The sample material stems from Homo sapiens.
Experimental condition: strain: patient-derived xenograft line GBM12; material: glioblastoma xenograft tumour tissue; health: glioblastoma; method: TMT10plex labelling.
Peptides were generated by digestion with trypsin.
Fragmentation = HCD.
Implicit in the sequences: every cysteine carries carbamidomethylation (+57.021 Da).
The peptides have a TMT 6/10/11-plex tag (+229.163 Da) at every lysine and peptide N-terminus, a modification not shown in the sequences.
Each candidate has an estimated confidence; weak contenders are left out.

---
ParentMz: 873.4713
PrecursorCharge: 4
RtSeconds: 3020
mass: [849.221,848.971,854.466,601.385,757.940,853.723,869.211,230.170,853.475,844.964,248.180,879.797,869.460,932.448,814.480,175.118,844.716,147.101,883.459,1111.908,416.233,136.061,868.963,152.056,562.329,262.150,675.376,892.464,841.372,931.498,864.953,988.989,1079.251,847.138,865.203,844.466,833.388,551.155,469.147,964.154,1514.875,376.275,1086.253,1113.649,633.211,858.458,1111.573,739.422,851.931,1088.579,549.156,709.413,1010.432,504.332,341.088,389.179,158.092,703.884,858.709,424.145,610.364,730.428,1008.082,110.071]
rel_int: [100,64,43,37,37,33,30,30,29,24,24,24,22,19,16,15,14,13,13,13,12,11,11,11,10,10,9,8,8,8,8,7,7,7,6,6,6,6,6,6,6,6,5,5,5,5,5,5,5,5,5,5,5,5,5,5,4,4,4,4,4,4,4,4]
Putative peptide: QAGRPDLRPEGVY[+79.9663]DIPPTCTKPAGK - fairly confident, 90%
Elemental formula: C142[13C]12H252N38[15N]3O46PS | Theoretical neutral mass: 3489.8412 Da | Mass error: +4.3 ppm | Explained intensity: 56% | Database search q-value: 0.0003 | Taxon: Homo sapiens
Annotated peaks: 376.275 y1 +K | 504.332 y3 +AG | 601.385 y4 +P | 610.364 y7²⁺ +CTK | 709.413 y9²⁺ +PT | 1514.875 y10 +P | 757.940 y10²⁺ | 814.480 y11²⁺ +I | 879.797 y19³⁺ | 854.466 b6 | 562.329 b8²⁺ +LR | 675.376 b10²⁺ +PE | 703.884 b11²⁺ +G | 932.448 b14²⁺ +VY[+79.9663]D | 988.989 b15²⁺ +I | 964.154 b21³⁺ | 848.971 precursor-H3PO4⁴⁺ | 868.963 precursor-H2O⁴⁺ | 869.211 precursor-NH3⁴⁺ | 230.170 intact tag | 849.221 precursor-H3PO4⁴⁺ M+1 | 869.460 precursor-NH3⁴⁺ M+1